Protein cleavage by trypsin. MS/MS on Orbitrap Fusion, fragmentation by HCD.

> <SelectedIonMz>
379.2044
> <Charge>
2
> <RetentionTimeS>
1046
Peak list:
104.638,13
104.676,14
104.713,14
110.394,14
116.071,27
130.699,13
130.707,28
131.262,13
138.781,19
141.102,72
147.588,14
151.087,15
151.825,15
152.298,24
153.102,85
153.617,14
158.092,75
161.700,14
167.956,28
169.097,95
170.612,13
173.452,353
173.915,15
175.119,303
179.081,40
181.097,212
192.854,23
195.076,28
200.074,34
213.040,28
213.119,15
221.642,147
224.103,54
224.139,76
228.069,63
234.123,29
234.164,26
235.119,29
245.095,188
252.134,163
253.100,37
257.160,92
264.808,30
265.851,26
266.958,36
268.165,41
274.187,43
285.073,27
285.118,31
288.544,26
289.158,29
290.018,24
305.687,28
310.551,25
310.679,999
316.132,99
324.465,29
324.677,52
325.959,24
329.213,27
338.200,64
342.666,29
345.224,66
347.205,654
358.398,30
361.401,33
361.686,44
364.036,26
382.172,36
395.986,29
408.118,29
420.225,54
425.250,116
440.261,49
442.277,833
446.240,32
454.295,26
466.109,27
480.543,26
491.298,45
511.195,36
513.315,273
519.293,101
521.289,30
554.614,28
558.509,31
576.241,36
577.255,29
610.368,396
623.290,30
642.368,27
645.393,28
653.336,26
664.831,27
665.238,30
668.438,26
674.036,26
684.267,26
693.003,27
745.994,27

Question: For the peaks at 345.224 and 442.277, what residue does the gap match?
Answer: The spacing of 97.053 matches proline (P), whose residue mass is 97.053.

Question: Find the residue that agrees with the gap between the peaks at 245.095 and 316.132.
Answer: Observed 71.037, residue mass 71.037, matched to alanine (A).

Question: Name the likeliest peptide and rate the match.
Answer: M(+15.99)PAPAVR [0.99]

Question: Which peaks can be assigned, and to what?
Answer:
ion	m/z
y1-NH3	158.092
y1	175.119
b2-CH4SO	181.097
y4²⁺	221.642
b2	245.095
b3-CH4SO	252.134
y5²⁺	257.160
int. PAV	268.165
y2	274.187
y6²⁺	305.687
b3	316.132
y3	345.224
p-CH4SO²⁺	347.205
b5-CH4SO	420.225
y4-NH3	425.250
y4	442.277
y5	513.315
b6-CH4SO	519.293
y6	610.368

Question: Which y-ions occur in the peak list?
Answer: y1, y2, y3, y4, y5 and y6.

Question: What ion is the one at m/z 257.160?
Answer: Peak at m/z 257.160, assigned y5²⁺: the last 5 residues (APAVR), charge 2+.